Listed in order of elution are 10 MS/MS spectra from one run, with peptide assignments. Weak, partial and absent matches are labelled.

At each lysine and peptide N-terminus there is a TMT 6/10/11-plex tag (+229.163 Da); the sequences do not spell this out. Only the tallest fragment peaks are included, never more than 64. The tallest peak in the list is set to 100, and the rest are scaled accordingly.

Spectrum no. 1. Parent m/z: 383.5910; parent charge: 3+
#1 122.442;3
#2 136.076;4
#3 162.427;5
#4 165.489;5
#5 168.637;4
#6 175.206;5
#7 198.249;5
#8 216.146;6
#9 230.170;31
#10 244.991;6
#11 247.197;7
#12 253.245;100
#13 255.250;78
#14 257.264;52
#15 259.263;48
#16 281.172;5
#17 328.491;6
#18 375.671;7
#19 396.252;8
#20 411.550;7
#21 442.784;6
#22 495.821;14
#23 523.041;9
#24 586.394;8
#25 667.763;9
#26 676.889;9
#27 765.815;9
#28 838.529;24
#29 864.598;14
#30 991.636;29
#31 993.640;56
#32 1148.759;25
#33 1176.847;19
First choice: no reliable match

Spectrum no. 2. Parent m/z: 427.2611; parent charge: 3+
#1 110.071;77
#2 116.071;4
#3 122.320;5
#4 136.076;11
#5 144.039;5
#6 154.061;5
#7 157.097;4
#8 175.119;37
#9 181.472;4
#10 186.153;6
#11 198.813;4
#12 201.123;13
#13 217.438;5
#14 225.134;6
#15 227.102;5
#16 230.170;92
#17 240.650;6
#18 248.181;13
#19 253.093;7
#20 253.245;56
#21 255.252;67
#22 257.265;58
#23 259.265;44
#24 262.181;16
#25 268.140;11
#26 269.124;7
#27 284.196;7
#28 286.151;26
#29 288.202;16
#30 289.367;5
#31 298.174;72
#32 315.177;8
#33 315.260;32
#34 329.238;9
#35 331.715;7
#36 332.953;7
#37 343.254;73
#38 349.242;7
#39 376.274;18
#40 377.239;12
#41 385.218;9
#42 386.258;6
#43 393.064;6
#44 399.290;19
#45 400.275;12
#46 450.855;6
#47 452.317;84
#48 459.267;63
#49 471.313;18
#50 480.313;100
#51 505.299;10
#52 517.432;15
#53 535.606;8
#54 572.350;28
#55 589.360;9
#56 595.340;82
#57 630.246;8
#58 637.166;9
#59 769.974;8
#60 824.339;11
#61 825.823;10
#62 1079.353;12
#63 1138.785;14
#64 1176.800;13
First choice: IHDLIGVQR, probability 0.80
Labelled peaks: [(110.071, "Imm-H"), (157.097, "int(GV)"), (175.119, "y1"), (230.170, "cleaved tag"), (253.093, "int(HD)"), (284.196, "int(LIG)"), (286.151, "y2-NH3"), (298.174, "b3 2+"), (315.260, "a1"), (343.254, "b1"), (385.218, "y3-NH3"), (452.317, "a2"), (459.267, "y4"), (480.313, "b2"), (572.350, "y5"), (595.340, "b3")]

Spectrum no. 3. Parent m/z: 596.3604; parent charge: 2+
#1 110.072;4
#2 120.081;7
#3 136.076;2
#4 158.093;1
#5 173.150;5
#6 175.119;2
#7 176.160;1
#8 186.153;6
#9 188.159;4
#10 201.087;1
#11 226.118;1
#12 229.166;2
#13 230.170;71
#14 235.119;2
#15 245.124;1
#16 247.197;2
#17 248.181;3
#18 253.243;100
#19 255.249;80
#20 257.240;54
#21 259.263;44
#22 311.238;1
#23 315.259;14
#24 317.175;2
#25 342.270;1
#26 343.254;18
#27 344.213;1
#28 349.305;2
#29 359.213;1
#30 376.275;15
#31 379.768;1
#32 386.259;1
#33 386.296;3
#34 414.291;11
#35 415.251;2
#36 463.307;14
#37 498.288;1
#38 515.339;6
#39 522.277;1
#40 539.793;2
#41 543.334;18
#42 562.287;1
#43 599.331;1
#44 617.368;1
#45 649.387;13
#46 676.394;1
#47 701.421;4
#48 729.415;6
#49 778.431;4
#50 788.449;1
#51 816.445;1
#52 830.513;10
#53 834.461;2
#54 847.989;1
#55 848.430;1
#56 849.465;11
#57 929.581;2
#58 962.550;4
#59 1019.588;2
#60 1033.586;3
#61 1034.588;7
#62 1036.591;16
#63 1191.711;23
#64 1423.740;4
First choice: not identified

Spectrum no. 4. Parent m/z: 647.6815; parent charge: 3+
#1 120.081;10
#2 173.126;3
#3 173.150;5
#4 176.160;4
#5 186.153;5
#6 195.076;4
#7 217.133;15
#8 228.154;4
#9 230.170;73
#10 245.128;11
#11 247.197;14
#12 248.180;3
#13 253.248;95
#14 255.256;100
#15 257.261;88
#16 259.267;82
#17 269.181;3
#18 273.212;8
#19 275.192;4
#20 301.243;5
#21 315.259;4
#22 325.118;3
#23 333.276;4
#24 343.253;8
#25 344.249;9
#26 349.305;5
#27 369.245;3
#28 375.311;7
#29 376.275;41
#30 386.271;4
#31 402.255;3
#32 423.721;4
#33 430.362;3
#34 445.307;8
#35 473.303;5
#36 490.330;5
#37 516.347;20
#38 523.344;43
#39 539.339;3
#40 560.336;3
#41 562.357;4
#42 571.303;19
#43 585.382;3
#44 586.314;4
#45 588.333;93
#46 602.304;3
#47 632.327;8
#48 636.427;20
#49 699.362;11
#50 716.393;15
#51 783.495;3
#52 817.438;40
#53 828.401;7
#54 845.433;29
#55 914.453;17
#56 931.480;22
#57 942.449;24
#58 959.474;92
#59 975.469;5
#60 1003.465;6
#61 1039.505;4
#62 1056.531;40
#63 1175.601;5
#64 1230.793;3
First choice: unknown

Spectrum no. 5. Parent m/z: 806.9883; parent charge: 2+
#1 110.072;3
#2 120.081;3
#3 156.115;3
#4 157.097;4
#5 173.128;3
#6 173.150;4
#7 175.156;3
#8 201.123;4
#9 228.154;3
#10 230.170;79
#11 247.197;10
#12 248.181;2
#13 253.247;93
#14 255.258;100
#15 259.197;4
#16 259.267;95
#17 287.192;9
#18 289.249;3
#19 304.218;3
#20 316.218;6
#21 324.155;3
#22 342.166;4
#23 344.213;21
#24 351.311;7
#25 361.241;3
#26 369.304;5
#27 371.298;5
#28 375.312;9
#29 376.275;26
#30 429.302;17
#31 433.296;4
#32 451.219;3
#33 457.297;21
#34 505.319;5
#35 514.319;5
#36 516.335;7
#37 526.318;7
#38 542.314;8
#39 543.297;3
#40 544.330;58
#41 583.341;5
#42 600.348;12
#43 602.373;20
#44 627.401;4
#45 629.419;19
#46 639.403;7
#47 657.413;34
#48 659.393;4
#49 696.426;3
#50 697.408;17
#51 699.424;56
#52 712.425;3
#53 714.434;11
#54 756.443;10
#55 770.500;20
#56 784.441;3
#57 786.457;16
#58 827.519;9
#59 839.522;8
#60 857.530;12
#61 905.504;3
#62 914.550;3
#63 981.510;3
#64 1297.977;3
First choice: LINEGSLSPPK, probability 0.55
Labelled peaks: [(230.170, "cleaved tag"), (376.275, "y1"), (639.403, "y4-H2O"), (657.413, "y4"), (699.424, "b4"), (756.443, "b5"), (770.500, "y5"), (839.522, "y6-H2O"), (857.530, "y6"), (914.550, "y7")]

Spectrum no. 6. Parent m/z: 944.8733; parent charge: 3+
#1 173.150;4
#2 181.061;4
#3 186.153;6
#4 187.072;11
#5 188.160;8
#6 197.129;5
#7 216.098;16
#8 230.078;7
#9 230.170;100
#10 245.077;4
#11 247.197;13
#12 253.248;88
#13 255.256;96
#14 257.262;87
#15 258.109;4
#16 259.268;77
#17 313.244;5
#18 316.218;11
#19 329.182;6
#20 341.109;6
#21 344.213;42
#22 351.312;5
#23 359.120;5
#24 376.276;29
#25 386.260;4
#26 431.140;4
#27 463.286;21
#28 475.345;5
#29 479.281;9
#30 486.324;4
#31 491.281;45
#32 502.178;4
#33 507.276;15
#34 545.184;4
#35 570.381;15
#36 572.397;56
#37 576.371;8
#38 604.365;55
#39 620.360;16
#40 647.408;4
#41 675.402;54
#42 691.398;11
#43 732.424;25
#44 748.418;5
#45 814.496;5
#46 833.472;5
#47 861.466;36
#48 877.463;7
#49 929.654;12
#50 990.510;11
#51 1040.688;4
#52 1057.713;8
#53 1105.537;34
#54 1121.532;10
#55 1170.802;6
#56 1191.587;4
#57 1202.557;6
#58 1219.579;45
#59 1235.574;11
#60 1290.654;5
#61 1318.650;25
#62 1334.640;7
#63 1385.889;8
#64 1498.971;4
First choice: unknown

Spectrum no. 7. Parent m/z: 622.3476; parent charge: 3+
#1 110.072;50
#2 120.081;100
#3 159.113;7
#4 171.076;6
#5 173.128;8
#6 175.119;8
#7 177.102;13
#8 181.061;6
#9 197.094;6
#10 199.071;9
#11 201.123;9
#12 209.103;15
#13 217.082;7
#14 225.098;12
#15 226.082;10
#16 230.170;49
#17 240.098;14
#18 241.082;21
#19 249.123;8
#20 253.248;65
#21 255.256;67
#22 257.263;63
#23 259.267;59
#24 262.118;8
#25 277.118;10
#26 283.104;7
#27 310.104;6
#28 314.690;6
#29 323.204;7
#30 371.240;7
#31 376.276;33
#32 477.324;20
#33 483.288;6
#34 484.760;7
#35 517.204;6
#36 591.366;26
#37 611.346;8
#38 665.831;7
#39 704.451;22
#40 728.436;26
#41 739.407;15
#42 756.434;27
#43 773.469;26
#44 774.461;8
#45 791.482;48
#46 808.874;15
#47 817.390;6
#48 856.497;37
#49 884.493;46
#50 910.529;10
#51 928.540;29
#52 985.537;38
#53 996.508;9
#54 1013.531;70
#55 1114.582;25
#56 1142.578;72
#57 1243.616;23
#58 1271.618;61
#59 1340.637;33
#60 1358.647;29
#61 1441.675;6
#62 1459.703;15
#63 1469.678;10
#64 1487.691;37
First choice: unknown

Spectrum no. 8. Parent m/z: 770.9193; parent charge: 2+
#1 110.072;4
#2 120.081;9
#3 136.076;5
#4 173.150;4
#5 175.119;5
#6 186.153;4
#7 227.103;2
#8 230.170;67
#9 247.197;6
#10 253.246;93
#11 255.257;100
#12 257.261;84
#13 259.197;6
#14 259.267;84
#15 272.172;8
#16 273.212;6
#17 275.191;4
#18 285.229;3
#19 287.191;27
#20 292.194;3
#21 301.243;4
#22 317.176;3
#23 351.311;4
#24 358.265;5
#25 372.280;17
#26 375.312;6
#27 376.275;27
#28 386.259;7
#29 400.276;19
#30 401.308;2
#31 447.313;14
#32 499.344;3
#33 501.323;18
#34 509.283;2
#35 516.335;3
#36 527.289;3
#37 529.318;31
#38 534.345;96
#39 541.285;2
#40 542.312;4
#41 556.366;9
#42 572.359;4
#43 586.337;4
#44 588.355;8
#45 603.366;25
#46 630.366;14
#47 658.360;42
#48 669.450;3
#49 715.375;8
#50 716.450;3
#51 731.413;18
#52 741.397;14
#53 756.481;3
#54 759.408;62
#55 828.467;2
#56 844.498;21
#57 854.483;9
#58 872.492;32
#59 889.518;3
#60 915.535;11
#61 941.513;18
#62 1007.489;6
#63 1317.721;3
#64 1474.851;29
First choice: unknown

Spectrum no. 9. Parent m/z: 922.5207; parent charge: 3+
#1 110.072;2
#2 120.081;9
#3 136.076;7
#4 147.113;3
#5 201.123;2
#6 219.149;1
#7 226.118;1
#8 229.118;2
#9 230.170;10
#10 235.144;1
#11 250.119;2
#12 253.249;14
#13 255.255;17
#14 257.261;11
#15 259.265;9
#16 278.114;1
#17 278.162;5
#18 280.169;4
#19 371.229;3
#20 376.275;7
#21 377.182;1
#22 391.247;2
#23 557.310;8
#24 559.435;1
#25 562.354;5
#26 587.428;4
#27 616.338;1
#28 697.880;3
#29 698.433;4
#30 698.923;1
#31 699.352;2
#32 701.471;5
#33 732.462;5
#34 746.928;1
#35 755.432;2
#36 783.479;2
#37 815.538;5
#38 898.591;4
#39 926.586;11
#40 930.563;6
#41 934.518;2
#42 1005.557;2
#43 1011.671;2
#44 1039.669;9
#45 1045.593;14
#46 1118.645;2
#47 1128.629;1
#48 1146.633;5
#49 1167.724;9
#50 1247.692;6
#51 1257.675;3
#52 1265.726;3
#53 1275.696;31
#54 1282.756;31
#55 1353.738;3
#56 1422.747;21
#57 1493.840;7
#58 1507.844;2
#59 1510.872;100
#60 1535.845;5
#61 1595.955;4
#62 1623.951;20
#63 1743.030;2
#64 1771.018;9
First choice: unknown

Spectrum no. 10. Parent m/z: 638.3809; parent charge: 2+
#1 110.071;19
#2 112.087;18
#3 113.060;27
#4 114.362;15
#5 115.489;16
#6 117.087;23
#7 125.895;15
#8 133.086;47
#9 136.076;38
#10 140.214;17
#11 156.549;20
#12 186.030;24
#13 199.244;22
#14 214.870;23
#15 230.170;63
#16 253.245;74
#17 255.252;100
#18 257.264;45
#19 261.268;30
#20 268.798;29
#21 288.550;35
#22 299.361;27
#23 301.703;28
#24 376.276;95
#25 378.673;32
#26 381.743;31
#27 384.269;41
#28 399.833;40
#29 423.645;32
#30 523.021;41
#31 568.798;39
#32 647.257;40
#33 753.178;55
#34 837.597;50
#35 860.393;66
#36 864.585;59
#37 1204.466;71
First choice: not identified

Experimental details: The origin of the sample is Lathyrus oleraceus subsp. oleraceus. Recorded for this sample: material: seed protein isolate. Proteolysis was carried out with trypsin. These spectra were measured on Q Exactive.